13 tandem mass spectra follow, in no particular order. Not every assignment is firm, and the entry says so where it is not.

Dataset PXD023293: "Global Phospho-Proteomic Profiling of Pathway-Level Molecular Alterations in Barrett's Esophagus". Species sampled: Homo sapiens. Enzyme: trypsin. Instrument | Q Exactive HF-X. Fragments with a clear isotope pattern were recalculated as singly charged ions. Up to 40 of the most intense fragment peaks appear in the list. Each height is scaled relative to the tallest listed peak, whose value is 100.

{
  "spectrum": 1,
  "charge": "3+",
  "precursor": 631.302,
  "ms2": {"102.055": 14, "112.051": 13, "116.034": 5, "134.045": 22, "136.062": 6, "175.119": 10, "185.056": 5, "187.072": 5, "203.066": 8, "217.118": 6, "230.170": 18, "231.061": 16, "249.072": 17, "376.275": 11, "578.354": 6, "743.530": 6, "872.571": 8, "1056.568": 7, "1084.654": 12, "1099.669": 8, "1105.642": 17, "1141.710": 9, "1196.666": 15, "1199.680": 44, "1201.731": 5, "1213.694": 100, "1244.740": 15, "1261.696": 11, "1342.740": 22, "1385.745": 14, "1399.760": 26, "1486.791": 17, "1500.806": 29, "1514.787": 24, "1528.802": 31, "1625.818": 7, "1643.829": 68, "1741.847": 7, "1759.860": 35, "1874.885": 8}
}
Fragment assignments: 134.045 y1 +D, 249.072 y2 +D, 743.530 b2 +(+229.16)-K(+229.16)R, 872.571 b3 +E, 1213.694 b6 +PED, 1342.740 b7 +E, 1399.760 b8 +G, 1528.802 b9 +E, 1643.829 b10 +D, 116.034 y1-18, 231.061 y2-18, 1196.666 b6-17, 1625.818 b10-18, 1500.806 a9, 187.072 EG internal, 102.055 Imm-E, 230.170 tag ion
Top hit: (+229.16)-K(+229.16)REPEDEGEDDD
Probability: 99%

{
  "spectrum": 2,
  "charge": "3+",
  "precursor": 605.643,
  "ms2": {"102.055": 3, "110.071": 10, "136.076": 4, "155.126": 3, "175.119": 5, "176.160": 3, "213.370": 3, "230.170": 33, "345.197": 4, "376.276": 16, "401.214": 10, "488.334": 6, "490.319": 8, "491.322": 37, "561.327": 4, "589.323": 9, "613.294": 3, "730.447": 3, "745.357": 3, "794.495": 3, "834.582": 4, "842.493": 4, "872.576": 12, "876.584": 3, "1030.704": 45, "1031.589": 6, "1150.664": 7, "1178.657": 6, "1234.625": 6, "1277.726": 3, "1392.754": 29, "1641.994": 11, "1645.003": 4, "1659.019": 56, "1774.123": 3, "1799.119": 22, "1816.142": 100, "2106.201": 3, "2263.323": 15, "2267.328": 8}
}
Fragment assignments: 175.119 y1 +R, 401.214 y3 +PE, 613.294 y5 +PD, 102.055 Imm-E, 110.071 Imm-H, 136.076 Imm-Y, 230.170 tag ion
Top hit: (+229.16)-HELSTEYIPDPER
Probability: 90%

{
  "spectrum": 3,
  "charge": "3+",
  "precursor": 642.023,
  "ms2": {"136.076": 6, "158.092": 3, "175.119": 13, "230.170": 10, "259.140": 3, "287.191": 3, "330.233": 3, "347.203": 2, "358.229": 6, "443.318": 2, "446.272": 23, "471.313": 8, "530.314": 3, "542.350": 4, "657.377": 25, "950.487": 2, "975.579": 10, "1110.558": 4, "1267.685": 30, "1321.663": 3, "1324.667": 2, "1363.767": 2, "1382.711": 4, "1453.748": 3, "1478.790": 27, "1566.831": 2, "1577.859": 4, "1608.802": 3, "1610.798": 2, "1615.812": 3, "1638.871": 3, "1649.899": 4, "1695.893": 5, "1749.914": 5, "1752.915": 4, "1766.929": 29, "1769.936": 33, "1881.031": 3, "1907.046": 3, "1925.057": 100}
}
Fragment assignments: 175.119 y1 +R, 347.203 y3 +AT, 446.272 y4 +V, 975.579 y7 +GK(+229.16)D, 1267.685 y9 +YE, 1382.711 y10 +D, 1453.748 y11 +A, 1566.831 y12 +L, 287.191 b1 +(+229.16)-G, 358.229 b2 +A, 471.313 b3 +L, 542.350 b4 +A, 657.377 b5 +D, 1363.767 b9, 1478.790 b10 +D, 1577.859 b11 +V, 158.092 y1-17, 259.140 y2-17, 330.233 a2, 443.318 a3, 530.314 GK(+229.16)D internal, 136.076 Imm-Y, 230.170 tag ion
Top hit: (+229.16)-GALADYEGK(+229.16)DVATR
Probability: 99%

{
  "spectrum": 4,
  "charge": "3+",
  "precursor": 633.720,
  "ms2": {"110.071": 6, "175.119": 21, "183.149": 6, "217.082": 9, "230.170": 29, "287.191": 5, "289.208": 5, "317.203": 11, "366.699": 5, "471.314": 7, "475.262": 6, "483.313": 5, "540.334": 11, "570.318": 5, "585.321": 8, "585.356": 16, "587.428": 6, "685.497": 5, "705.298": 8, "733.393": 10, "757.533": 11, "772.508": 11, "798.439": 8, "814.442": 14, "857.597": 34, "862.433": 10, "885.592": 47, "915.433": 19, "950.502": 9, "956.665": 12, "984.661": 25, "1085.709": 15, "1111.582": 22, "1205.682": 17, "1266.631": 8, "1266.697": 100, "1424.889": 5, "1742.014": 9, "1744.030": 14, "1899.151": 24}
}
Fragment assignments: 175.119 y1 +R, 475.262 y4 +AQT, 814.442 y7 +PIE, 587.428 b1 +(+229.16)-K(+229.16), 772.508 b3 +QG, 885.592 b4 +I, 984.661 b5 +V, 1085.709 b6 +T, 1424.889 b9 +PIE, 857.597 a4, 956.665 a5, 1899.151 precursor, 230.170 tag ion
Top hit: (+229.16)-K(+229.16)QGIVTPIEAQTR
Probability: 99%

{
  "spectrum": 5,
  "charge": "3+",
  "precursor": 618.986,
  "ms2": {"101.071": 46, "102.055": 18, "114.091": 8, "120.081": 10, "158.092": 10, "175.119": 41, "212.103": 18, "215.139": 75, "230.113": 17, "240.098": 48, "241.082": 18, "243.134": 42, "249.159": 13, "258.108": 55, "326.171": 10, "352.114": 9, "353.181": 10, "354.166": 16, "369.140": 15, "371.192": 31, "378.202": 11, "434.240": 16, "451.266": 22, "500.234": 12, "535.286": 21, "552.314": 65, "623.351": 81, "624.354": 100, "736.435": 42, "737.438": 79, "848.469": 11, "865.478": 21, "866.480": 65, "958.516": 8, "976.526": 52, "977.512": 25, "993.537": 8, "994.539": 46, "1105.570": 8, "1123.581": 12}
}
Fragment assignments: 175.119 y1 +R, 158.092 y1-17, 354.166 y6-17^2+, 101.071 Imm-Q, 102.055 Imm-E, 120.081 Imm-F
Top hit: (+229.16)-DVVSFEQPEFSVSR
Probability: 60%
Runners-up: (+229.16)-AFSC(+57.02)SSYIRIHER (15%)
Different peptides fit this precursor.

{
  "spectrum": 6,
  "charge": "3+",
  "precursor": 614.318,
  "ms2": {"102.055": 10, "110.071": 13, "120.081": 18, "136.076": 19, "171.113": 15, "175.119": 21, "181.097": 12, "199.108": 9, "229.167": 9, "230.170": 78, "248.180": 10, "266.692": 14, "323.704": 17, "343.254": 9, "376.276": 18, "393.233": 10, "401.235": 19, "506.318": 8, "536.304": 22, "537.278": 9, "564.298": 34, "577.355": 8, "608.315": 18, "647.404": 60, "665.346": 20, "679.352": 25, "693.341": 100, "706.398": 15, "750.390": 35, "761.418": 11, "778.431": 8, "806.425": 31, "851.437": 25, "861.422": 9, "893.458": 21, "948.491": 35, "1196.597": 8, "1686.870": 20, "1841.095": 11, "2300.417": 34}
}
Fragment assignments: 175.119 y1 +R, 537.278 y4 +NFT, 608.315 y5 +A, 679.352 y6 +A, 750.390 y7 +A, 851.437 y8 +T, 948.491 y9 +P, 401.235 b2 +(+229.16)-NG, 564.298 b3 +Y, 693.341 b4 +E, 806.425 b5 +L, 893.458 b6 +S, 536.304 a3, 665.346 a4, 778.431 a5, 171.113 PT-28 internal, 181.097 PT-18 internal, 199.108 PT internal, 102.055 Imm-E, 120.081 Imm-F, 136.076 Imm-Y, 230.170 tag ion
Top hit: (+229.16)-NGYELSPTAAANFTR
Probability: 99%

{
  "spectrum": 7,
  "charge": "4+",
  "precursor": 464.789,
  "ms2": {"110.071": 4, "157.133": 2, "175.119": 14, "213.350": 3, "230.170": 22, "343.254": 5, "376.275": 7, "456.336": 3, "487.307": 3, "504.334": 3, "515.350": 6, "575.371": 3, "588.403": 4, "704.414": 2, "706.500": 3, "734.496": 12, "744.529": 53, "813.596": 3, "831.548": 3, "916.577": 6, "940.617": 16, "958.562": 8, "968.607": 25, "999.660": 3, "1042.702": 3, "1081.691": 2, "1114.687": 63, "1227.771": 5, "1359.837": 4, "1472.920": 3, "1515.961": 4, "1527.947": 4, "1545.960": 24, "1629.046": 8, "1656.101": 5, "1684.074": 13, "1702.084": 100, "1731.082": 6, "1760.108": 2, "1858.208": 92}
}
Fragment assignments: 376.275 y1 +K(+229.16), 504.334 y2 +Q, 575.371 y3 +A, 704.414 y4 +E, 734.496 b2 +(+229.16)-K(+229.16)F, 831.548 b3 +P, 968.607 b4 +H, 1081.691 b5 +L, 487.307 y2-17, 706.500 a2, 940.617 a4, 110.071 Imm-H, 230.170 tag ion
Top hit: (+229.16)-K(+229.16)FPHLAEAQK(+229.16)
Probability: 90%

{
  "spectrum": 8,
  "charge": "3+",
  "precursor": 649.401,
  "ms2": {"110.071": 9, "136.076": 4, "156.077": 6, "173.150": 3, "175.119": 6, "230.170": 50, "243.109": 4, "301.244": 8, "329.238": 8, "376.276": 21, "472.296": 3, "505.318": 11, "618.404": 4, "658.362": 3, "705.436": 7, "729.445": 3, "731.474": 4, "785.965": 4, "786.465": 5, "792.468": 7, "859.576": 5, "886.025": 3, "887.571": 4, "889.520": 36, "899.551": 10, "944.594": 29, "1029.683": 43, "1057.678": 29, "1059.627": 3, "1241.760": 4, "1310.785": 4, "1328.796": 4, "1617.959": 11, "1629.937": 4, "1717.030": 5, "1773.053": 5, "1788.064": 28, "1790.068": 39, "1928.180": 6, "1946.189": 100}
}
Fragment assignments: 376.276 y1 +K(+229.16), 505.318 y2 +E, 618.404 y3 +I, 705.436 y4 +S, 792.468 y5 +S, 889.520 y6 +P, 1059.627 y8 +GL, 1617.959 y11 +SNK(+229.16), 329.238 b1 +(+229.16)-V, 887.571 b4 +SNK(+229.16), 944.594 b5 +G, 1057.678 b6 +L, 1241.760 b8 +PS, 1328.796 b9 +S, 785.965 b11^2+ +IE, 1310.785 b9-18, 301.244 a1, 859.576 a4, 1029.683 a6, 1946.189 precursor, 230.170 tag ion, 786.465 b11^2+ M+1
Top hit: (+229.16)-VSNK(+229.16)GLPSSIEK(+229.16)
Probability: 99%

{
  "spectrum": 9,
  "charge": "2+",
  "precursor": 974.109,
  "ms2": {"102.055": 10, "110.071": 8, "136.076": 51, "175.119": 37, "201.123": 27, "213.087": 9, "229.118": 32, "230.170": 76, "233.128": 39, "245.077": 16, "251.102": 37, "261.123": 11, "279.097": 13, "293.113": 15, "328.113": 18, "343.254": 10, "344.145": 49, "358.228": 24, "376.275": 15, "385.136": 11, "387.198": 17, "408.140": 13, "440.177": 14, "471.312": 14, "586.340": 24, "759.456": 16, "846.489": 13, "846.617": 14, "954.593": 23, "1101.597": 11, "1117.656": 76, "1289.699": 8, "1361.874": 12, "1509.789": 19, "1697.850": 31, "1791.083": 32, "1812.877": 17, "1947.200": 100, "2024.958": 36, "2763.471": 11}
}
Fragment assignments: 376.275 y1 +K(+229.16), 846.617 y3 +LK(+229.16), 1361.874 y8, 358.228 b1 +(+229.16)-Q, 471.312 b2 +I, 586.340 b3 +D, 1101.597 b8, 1947.200 precursor, 230.170 tag ion
Top hit: (+229.16)-QIDLSTVDLK(+229.16)K(+229.16)
Probability: 90%

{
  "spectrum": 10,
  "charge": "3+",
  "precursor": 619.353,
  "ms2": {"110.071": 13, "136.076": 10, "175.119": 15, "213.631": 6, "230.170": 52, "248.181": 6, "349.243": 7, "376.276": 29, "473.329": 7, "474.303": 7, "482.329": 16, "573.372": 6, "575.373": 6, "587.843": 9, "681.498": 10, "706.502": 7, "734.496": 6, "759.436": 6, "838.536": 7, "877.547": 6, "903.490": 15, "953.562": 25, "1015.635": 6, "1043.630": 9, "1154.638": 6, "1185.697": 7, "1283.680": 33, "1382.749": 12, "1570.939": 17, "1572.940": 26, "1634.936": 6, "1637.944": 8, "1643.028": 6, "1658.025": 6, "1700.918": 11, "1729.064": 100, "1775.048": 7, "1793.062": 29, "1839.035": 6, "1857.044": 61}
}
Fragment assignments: 175.119 y1 +R, 474.303 y4 +VLS, 573.372 y5 +V, 759.436 y7 +GE, 903.490 y9 +GS, 838.536 b5, 953.562 b6 +D, 1154.638 b9 +GSG, 1283.680 b10 +E, 1382.749 b11 +V, 482.329 b2-17, 230.170 tag ion
Top hit: (+229.16)-RIPIEDGSGEVVLSR
Probability: 99%

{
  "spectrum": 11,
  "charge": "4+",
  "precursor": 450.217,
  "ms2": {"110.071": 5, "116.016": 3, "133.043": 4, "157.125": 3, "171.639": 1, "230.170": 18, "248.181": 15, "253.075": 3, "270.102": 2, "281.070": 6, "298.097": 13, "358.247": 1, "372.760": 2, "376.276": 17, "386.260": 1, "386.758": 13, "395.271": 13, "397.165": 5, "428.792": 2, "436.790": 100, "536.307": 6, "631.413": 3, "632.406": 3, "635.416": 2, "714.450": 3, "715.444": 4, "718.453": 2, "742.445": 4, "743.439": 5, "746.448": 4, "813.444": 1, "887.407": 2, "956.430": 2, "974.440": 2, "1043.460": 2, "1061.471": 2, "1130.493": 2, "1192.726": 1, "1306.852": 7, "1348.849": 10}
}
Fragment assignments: 376.276 y1 +K(+229.16), 536.307 y2 +C(+57.02), 887.407 b5, 974.440 b6 +S, 1061.471 b7 +S, 956.430 b6-18, 1043.460 b7-18, 1130.493 b8-18, 110.071 Imm-H, 133.043 Imm-C(cam), 230.170 tag ion
Top hit: (+229.16)-C(+57.02)HVC(+57.02)TSSSNC(+57.02)K(+229.16)
Probability: 90%

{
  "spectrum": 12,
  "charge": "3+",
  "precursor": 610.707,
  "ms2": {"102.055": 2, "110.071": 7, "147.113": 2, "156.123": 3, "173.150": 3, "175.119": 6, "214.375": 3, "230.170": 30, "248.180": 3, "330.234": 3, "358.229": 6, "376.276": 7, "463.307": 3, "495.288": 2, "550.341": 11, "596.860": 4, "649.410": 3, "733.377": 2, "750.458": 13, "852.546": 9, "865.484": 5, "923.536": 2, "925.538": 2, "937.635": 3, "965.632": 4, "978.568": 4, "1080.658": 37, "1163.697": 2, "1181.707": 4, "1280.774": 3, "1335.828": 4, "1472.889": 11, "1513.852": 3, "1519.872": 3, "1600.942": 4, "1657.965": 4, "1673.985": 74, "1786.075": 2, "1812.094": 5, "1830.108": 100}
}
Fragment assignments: 376.276 y1 +K(+229.16), 463.307 y2 +S, 550.341 y3 +S, 649.410 y4 +V, 750.458 y5 +T, 865.484 y6 +D, 978.568 y7 +L, 1335.828 y8 +K(+229.16), 1472.889 y9 +H, 358.229 b1 +(+229.16)-Q, 495.288 b2 +H, 852.546 b3 +K(+229.16), 965.632 b4 +L, 1080.658 b5 +D, 1181.707 b6 +T, 1280.774 b7 +V, 1163.697 b6-18, 330.234 a1, 937.635 a4, 1830.108 precursor, 110.071 Imm-H, 230.170 tag ion
Top hit: (+229.16)-QHK(+229.16)LDTVSSK(+229.16)
Probability: 99%

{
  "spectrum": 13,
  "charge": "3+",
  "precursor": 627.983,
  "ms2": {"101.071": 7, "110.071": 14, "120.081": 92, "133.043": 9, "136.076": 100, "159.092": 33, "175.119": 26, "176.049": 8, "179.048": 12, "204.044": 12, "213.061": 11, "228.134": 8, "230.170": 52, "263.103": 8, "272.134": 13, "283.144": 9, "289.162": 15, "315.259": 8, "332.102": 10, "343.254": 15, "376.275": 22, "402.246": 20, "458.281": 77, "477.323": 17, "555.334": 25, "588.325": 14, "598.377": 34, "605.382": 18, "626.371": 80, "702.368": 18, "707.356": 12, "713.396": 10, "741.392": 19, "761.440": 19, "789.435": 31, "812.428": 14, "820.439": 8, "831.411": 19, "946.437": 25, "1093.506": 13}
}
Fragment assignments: 175.119 y1 +R, 289.162 y2 +N, 402.246 y3 +L, 588.325 y4 +W, 702.368 y5 +N, 831.411 y6 +E, 946.437 y7 +D, 1093.506 y8 +F, 343.254 b1 +(+229.16)-I, 458.281 b2 +D, 555.334 b3 +P, 626.371 b4 +A, 789.435 b5 +Y, 272.134 y2-17, 315.259 a1, 598.377 a4, 761.440 a5, 228.134 LN internal, 263.103 FD internal, 120.081 Imm-F, 136.076 Imm-Y, 159.092 Imm-W, 230.170 tag ion
Top hit: (+229.16)-IDPAYFDENWLNR
Probability: 99%